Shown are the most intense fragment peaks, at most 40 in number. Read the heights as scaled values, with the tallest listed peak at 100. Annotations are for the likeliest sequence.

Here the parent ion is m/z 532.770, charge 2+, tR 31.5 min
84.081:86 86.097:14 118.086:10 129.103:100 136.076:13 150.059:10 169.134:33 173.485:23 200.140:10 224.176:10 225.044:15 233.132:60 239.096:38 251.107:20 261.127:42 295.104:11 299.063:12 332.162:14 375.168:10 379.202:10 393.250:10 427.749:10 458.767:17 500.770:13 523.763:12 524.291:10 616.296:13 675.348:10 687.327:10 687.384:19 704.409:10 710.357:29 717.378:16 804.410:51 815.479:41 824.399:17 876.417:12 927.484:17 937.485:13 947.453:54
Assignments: y1 +V 118.086, y7 717.378, y8 +S 804.410, b2 +M[Oxidation]L 261.127, b8 876.417, b9 +A 947.453, a2 233.132, precursor-CH4SO++ 500.770, precursor-H2O++ 523.763, immonium K-NH3 84.081, immonium L/I 86.097
Match: M[Oxidation]LSAEEKAAV (highly likely)
Mods: oxidation on M1
Monoisotopic mass: 1063.5220 Da
Intensity explained: 40%
Cleavages seen: 4 of 9
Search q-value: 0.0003
Order not fixed by the main ion series: M1-L2, A4-A8
Further peaks fit a co-eluting peptide: KLNPYAKTM/2 at m/z 533.29, with y1 150.059, y2 251.107, y3 379.202, b6 687.384, y6 710.357, b7 815.479, y7 824.399, y8 937.485

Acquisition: This one is from Homo sapiens. Conditions of this sample: run type: fraction series; strain: SK-N-MC expressing HLA-A*02:01; material: cells; health: Ewing sarcoma; treatment: untreated; extract: HLA class I peptides (bb7.2 immunoprecipitation); fraction: 3. The workflow contained no protease digestion step. Run on Orbitrap Fusion.